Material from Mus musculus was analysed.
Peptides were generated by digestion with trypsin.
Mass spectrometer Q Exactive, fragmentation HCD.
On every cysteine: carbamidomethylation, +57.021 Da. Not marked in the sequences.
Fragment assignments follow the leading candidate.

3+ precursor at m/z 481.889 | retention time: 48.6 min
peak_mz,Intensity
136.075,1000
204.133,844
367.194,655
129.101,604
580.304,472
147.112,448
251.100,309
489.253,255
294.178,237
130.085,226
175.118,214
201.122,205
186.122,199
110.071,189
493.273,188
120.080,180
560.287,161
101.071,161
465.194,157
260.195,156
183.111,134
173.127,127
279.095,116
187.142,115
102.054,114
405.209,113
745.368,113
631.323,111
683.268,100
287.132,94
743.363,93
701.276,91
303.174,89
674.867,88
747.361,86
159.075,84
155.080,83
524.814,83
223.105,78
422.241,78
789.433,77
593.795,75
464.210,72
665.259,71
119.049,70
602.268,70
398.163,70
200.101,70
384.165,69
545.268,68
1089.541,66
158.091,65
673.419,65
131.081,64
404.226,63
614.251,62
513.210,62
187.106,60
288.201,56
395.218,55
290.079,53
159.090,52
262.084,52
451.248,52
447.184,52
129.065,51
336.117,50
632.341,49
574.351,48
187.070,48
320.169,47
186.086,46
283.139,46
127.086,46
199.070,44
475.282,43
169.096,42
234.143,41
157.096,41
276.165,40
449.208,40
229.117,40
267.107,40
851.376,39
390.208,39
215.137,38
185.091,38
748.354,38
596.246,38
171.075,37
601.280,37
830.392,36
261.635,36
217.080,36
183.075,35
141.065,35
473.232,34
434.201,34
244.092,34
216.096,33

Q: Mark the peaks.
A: 147.112 y1+, 294.178 y2+, 422.241 y3+, 493.273 y4+, 580.304 y5+, 743.363 y6+, 830.392 y7+, 384.165 b3+, 513.210 b4+, 614.251 b5+, 701.276 b6+, 129.101 y1-H2O+, 130.085 y1-NH3+, 404.226 y3-H2O+, 405.209 y3-NH3+, 183.111 b2-CH4SO+, 320.169 b3-CH4SO+, 449.208 b4-CH4SO+, 596.246 b5-H2O+, 683.268 b6-H2O+, 287.132 int. SAQ, 434.201 int. SAQF, 101.071 imm Q, 102.054 imm E, 110.071 imm H, 120.080 imm F, 136.075 imm Y

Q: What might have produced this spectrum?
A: {"M(+15.99)VHETSYSAQFK": 0.99}